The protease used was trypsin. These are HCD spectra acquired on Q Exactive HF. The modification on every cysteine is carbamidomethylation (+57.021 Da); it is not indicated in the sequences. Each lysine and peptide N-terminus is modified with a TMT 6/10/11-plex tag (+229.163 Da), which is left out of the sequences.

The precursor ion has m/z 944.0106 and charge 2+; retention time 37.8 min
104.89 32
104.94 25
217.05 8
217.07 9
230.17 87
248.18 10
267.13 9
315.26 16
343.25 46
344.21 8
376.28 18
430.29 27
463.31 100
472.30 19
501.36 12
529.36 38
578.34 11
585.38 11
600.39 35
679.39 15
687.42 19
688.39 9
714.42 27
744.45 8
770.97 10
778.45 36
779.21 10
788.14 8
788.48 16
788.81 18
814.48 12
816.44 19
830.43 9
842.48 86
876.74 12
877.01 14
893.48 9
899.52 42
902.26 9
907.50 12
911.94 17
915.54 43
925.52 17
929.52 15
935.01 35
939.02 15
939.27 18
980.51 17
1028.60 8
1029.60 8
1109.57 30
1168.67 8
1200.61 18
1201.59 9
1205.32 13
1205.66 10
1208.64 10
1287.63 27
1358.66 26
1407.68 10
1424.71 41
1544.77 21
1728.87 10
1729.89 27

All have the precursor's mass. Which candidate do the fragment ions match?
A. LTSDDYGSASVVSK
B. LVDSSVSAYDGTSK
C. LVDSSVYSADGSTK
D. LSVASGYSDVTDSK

The answer is D, LSVASGYSDVTDSK.

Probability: 0.99
What each peak is: 463.31 -> y2, 230.17 -> tag ion, 343.25 -> b1, 1424.71 -> b12, 529.36 -> b3, 778.45 -> y5, 600.39 -> b4, 935.01 -> precursor-H2O++, 1109.57 -> b9, 1287.63 -> y10, 430.29 -> b2, 1358.66 -> y11, 1544.77 -> y13, 687.42 -> b5, 1200.61 -> y9, 376.28 -> y1, 980.51 -> y7, 315.26 -> a1, 679.39 -> y4, 907.50 -> b7, 501.36 -> a3, 578.34 -> y3, 1208.64 -> b10, 893.48 -> y6, 744.45 -> b6